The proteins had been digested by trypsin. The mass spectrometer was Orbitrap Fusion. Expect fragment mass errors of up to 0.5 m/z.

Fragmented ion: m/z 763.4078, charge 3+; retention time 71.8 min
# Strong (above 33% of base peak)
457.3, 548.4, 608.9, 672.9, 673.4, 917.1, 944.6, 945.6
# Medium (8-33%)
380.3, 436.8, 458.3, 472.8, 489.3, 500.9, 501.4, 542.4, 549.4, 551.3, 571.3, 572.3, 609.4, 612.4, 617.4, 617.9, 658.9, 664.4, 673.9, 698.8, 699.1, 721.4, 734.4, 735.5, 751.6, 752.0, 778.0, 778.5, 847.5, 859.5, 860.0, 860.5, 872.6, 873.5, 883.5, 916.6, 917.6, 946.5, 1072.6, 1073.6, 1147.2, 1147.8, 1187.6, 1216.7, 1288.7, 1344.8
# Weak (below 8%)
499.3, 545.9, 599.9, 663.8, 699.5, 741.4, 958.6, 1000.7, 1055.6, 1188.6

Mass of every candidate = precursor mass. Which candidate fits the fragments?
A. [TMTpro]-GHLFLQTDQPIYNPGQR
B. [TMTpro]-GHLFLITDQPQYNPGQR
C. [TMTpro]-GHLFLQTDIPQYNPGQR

Answer: A
Series b and y, matched ions: 25 for A, 11 for B and 19 for C.

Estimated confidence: 0.99
Peak assignments: [(380.3, "b4²⁺"), (436.8, "b5²⁺"), (457.3, "y4"), (458.3, "y4 13C"), (472.8, "y8²⁺"), (499.3, "b2"), (500.9, "b6²⁺"), (551.3, "b7²⁺"), (571.3, "y5"), (572.3, "y5 13C"), (599.9, "b8-H2O²⁺"), (608.9, "b8²⁺"), (612.4, "b3"), (663.8, "b9-H2O²⁺"), (672.9, "b9²⁺"), (721.4, "b10²⁺"), (734.4, "y6"), (735.5, "y6 13C"), (741.4, "b4-H2O"), (778.0, "b11²⁺"), (847.5, "y7"), (859.5, "b12²⁺"), (872.6, "b5"), (916.6, "b13²⁺"), (944.6, "y8"), (945.6, "y8 13C"), (1000.7, "b6"), (1055.6, "y9-NH3"), (1072.6, "y9"), (1073.6, "y9 13C"), (1187.6, "y10"), (1188.6, "y10 13C"), (1216.7, "b8"), (1288.7, "y11"), (1344.8, "b9")]